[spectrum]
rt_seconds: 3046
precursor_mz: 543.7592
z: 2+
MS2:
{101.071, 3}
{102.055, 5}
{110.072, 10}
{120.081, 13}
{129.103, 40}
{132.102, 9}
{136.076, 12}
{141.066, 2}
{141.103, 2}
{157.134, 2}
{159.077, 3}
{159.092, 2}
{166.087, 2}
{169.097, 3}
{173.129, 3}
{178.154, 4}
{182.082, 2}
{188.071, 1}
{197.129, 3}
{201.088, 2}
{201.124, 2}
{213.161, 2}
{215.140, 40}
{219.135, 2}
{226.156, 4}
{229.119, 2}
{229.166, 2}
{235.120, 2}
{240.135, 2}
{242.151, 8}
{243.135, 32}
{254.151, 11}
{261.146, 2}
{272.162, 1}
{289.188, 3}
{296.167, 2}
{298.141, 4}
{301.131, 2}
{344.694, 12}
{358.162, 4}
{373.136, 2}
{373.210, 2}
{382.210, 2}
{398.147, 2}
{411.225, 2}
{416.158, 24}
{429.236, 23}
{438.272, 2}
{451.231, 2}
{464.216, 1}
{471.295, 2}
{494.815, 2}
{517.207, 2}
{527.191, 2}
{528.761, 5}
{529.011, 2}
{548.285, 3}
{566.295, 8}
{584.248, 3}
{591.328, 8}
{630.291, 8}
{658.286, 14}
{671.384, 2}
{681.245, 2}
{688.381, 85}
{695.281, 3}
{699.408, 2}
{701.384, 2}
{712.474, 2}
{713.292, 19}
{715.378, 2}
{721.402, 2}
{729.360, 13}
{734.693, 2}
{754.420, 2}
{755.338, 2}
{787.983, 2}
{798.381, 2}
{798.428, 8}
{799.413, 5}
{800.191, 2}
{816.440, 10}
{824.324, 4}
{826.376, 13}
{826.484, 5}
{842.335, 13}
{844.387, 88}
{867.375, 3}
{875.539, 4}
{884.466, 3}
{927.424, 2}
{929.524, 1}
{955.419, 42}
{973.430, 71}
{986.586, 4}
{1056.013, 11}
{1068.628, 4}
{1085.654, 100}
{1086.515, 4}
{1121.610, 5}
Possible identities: {"LEDYHPAEL": "very strong, 99%"}
Modifications: none
Formula: C49H71N11O17
Theoretical neutral mass: 1085.5029 Da
Mass error: +0.8 ppm
Matched intensity: 48%
Cleavages seen: 8 of 8
Residues the ladder does not order: none
Peak identities: 102.055: immonium E, 110.072: immonium H, 132.102: y1, 136.076: immonium Y, 141.103: int. PA-CO, 169.097: int. PA, 201.088: int. AE, 215.140: a2, 235.120: int. HP, 243.135: b2, 261.146: y2, 298.141: int. PAE, 301.131: int. YH, 358.162: b3, 411.225: y4-H2O, 416.158: int. DYH, 429.236: y4, 548.285: y5-H2O, 566.295: y5, 630.291: a5, 658.286: b5, 729.360: y6, 755.338: b6, 798.381: a7, 826.376: b7, 844.387: y7, 927.424: a8, 955.419: b8, 973.430: y8, 1086.515: prec

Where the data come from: Biological source: Homo sapiens. Sample details: strain: ECN90 beta-cell line; material: pancreatic beta cells; treatment: interferon-alpha; fraction: even HPLC fractions pool. Proteolytic digestion was not part of the sample preparation. For these measurements the instrument was Q Exactive HF.